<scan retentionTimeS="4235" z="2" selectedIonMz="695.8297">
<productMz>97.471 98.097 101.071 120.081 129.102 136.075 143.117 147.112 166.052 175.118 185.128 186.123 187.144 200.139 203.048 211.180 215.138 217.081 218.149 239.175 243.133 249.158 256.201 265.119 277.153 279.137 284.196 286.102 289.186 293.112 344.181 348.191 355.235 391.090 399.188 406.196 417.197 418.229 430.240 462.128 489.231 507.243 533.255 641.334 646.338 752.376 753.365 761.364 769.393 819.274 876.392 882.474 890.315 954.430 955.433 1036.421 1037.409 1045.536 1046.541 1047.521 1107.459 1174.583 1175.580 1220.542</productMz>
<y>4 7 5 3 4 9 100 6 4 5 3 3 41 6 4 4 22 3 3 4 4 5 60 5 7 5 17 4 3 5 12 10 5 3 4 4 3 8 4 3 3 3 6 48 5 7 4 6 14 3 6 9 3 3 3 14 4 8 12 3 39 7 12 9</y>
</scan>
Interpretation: (cam)-ILAC(cam)DDLDEAAK (prob. 0.85); or another sequence or form (prob. 0.15)
Mods: carbamidomethylation on the N-terminus and carbamidomethylation on C4
Elemental formula: C57H95N15O23S
Calculated mass: 1389.6446 Da
Backbone bonds with an ion: 11 of 11
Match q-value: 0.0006
Residues whose order the peaks leave open: none
Ions assigned: y1-H2O 129.102, a1 143.117, y1 147.112, int. LA 185.128, y2-H2O 200.139, y2 218.149, a2 256.201, b2 284.196, y3 289.186, b3 355.235, int. C(cam)DD 391.090, y4 418.229, int. AC(cam)DD 462.128, y5 533.255, y6 646.338, y7 761.364, y8 876.392, y9 1036.421, y10 1107.459, y11 1220.542

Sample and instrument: Organism of origin: Mus musculus. Sample details: genotype: wild type. Proteolysis: trypsin. The spectra come from Q Exactive Plus, and fragmentation was by HCD.